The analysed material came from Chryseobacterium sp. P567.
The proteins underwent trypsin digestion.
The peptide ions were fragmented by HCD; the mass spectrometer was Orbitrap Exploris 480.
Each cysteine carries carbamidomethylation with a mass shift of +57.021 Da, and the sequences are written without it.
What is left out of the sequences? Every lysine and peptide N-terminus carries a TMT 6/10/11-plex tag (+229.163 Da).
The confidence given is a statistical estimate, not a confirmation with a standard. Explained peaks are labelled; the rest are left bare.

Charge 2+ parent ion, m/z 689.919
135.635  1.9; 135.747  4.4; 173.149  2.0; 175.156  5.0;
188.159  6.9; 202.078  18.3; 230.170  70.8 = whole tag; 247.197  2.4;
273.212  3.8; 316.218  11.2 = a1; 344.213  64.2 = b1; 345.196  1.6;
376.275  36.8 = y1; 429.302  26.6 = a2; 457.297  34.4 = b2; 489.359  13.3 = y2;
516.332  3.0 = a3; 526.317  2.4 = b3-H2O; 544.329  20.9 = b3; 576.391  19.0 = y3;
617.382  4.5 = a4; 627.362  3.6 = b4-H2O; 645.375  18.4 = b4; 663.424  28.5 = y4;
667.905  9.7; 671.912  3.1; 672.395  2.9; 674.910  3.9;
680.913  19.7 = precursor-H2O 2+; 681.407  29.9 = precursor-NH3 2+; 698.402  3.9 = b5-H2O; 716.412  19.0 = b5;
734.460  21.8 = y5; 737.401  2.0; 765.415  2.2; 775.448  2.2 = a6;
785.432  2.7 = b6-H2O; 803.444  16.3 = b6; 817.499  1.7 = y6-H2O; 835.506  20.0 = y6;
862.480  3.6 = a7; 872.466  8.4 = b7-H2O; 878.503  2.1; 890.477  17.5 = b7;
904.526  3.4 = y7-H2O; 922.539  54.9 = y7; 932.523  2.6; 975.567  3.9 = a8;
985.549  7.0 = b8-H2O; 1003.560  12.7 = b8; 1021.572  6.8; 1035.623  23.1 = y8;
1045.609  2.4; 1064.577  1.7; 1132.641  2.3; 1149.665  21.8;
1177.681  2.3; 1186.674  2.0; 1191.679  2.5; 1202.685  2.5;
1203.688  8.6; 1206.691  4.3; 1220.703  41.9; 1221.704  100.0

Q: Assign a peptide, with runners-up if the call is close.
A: NISTASSLK
Probability correct: 99%

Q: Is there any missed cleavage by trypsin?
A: None present.

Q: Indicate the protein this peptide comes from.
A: Asparagine--tRNA ligase (asnS, A0A411DJV4, Chryseobacterium indologenes), residues 63 to 71.

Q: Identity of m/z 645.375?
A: Peak at m/z 645.375, assigned b4: the first 4 residues (NIST), charge 1+.